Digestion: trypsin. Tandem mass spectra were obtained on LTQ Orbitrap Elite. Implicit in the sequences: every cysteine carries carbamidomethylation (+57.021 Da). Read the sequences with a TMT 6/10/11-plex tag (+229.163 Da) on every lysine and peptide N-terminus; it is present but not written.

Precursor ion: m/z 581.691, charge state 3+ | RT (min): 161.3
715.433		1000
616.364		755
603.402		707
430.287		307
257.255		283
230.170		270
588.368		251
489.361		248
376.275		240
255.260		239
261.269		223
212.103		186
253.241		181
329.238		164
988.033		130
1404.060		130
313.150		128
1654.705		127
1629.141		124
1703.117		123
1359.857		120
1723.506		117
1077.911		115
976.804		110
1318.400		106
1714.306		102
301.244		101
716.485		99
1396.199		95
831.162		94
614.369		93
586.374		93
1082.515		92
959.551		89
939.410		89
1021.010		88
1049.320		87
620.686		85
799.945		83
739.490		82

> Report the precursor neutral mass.
The expression (m/z − 1.00728) × 3 evaluates to 1742.051 Da.

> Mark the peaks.
376.28 [y1], 489.36 [y2], 603.40 [y3], 716.49 [y4], 329.24 [b1], 430.29 [b2], 616.36 [b3], 715.43 [b4], 586.37 [y3-NH3], 301.24 [a1], 588.37 [a3], 212.10 [int. PN], 313.15 [int. PNT], 230.17 [whole tag]

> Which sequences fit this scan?
VTWVPNTINLK (0.99)

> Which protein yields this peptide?
Ig-like domain-containing protein (MGAL_10B019358, A0A8B6F7C7), residues 80 to 90; it is shared, with other genes numbering 1.